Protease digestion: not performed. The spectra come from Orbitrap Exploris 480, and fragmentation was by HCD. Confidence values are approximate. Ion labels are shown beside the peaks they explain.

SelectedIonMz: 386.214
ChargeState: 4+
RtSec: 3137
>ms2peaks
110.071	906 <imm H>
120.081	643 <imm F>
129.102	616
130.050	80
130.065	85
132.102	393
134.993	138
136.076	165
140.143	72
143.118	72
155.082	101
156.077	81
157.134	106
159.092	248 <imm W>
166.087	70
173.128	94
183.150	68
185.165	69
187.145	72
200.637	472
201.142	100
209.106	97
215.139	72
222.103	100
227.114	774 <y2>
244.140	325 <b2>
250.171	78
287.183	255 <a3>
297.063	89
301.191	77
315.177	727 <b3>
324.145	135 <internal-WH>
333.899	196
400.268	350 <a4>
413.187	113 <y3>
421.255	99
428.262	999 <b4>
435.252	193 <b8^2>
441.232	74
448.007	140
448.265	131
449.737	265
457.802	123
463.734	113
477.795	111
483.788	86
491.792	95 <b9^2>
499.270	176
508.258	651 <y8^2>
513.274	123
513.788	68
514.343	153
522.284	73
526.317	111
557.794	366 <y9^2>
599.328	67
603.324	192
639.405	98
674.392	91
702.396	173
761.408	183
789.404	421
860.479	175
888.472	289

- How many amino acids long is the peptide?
  Its length is 13 residues.

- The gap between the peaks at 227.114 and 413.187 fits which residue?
  The difference is 186.073, which corresponds to tryptophan (W), residue mass 186.079.

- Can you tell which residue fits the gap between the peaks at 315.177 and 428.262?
  The gap is 113.085, which matches leucine or isoleucine (L/I), residue mass 113.084.

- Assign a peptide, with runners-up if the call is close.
  SRALVGRELFWHA
Reliability: 0.99

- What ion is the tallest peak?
  The ion at m/z 428.262 is b4, corresponding to the first 4 residues (SRAL), charge 1+.

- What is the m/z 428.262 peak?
  m/z 428.262 is labelled b4, which refers to the first 4 residues (SRAL), charge 1+.